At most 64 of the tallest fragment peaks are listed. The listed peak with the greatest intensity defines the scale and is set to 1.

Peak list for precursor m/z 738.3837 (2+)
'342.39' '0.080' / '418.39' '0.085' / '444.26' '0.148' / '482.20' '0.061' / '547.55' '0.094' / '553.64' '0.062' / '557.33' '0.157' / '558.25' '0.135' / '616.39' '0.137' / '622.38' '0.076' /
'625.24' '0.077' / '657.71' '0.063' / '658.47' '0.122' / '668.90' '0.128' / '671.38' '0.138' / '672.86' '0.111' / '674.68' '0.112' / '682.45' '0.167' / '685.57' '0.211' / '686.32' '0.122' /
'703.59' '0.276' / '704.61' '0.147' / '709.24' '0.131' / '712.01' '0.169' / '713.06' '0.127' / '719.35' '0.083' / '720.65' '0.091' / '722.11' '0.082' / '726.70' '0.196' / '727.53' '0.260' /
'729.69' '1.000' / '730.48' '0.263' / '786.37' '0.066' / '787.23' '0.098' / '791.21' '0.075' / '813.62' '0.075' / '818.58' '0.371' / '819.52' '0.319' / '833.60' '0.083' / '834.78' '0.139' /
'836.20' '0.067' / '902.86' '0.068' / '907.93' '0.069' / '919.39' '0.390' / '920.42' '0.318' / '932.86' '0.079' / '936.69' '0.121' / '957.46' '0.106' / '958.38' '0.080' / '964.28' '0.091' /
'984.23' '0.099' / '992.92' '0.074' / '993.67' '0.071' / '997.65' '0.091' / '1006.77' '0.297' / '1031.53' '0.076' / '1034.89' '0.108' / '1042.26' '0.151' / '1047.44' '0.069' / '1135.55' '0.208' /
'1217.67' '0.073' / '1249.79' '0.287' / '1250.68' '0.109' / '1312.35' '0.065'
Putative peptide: ILDSQTN(deam)GVEATVK
Reliability: 0.95
Other possibilities: none close
Mods: deamidation on N7
Elemental formula: C62H106N16O25
Bond coverage: 7 of 13
Protein: Lipoprotein (B2M23_17545, A0AAC9W4I9)
Organism: Eubacterium limosum
Residues the ladder does not order: S4-Q5, G8-V9, A11-K14
Labelled peaks: 342.39: b3, 418.39: y4, 547.55: y5, 557.33: b5, 658.47: b6, 685.57: y7-H2O, 703.59: y7, 704.61: y7 M+1, 729.69: prec-H2O^2, 813.62: b8-NH3, 818.58: y8, 919.39: y9, 1249.79: y12, 1250.68: y12 M+1

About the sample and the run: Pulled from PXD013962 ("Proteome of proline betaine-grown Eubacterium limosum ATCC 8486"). Origin (species): Eubacterium limosum. Sample conditions: strain: ATCC 8486; material: cells; medium: defined medium with 50 mM proline betaine; treatment: growth substrate proline betaine. The proteins had been digested by trypsin. Acquisition was done on Orbitrap Fusion. The fragment scans are low resolution (about ±0.5 m/z).